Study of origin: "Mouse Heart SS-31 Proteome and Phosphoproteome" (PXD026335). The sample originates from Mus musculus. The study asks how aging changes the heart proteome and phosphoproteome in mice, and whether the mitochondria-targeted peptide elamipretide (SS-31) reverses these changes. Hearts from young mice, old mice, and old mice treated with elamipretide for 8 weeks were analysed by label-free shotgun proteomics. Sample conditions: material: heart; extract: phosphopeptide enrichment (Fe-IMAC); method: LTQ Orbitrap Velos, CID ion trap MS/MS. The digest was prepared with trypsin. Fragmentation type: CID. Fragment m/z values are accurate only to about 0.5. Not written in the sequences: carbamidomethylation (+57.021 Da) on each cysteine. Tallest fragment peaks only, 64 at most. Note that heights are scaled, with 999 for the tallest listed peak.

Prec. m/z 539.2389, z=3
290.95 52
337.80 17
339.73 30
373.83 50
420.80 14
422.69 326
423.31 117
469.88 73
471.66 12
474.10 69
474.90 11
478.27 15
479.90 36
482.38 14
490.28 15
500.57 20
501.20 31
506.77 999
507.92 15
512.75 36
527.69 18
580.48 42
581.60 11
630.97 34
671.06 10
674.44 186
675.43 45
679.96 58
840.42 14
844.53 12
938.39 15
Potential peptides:
#1 TRPRS(ph)PS(ph)PVSSER 0.95
Molecular formula: C59H104N22O27P2
Error: +2.0 ppm
Explained intensity: 77%
Cleavages seen: 3 of 12
Source protein: Titin (Ttn, A2ASS6)
Order taken from the database: T1-R2, P3-S5, P6-S7, P8-R13
What each peak is:
b5-H3PO4++	290.95
b7-H3PO4++	422.69
y8++	469.88
precursor-H3PO4+++	506.77
b5-H3PO4	580.48
b5-H3PO4 13C	581.60
y11-H3PO4++	630.97
y6	674.44
y6 13C	675.43
y11++	679.96
y8-H3PO4	840.42
y8	938.39